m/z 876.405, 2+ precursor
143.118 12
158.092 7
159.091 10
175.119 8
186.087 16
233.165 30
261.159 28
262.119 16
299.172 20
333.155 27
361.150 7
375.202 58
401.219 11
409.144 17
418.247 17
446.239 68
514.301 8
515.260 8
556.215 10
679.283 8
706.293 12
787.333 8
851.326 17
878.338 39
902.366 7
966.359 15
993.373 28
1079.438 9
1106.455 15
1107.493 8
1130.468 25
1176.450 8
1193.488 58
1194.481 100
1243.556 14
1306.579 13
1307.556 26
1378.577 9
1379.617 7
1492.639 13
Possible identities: no confident match
Neutral mass: 1750.795 Da

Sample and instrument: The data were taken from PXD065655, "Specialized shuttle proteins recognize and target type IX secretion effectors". Organism(s): Flavobacterium johnsoniae. Conditions of this sample: strain: CJ1827 (streptomycin-resistant derivative of ATCC 17061); material: cell lysate; medium: Casitone Yeast Extract (CYE); extract: anti-GFP co-immunoprecipitation after DSSO cross-linking. Proteolysis: trypsin. Analysis was carried out on Q Exactive Plus. Multiply charged fragments may be listed at their singly charged m/z, since the data were charge-deconvoluted.